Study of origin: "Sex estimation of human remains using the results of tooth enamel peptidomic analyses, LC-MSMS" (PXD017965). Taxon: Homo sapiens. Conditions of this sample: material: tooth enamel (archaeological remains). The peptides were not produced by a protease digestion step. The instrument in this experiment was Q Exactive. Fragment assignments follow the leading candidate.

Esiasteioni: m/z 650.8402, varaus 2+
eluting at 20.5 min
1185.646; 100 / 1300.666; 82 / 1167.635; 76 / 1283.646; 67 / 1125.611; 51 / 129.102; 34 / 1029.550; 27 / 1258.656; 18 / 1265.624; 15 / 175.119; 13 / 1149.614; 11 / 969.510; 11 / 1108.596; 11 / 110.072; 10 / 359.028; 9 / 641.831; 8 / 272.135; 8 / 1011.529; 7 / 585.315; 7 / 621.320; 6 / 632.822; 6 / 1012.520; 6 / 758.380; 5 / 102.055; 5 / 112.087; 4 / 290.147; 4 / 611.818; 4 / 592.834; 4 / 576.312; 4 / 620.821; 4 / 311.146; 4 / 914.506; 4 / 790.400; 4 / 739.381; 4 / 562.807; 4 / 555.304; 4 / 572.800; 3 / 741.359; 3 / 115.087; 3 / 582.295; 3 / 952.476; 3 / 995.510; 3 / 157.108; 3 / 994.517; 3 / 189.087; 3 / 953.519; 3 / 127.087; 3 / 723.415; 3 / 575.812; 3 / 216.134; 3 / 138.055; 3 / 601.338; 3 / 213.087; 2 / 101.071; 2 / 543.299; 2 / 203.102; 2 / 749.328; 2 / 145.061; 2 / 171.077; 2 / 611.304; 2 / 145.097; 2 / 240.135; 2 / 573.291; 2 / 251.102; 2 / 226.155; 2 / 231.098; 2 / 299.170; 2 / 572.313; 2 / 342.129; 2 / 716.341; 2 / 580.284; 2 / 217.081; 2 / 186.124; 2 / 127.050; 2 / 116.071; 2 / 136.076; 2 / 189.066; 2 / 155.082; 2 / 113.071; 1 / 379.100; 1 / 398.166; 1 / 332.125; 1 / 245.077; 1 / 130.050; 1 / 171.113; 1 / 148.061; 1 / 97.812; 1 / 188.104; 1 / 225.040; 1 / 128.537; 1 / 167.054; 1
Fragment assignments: 290.147 is y2 +RD | 1029.550 is y9 | 272.135 is b2 +RD | 543.299 is b5 +TGL | 758.380 is b7 +SQ | 1011.529 is b9 +PR | 1167.635 is b10 +R | 1012.520 is y9-NH3 | 741.359 is b7-NH3 | 994.517 is b9-NH3 | 1149.614 is b10-H2O | 575.812 is b10-NH3²⁺ | 641.831 is p-H2O²⁺ | 1300.666 is p | 101.071 is Q immonium | 112.087 is R-NH3 immonium
Interpretation: RDTGLSQPRRD (80%)
Observed mass: 1299.666 Da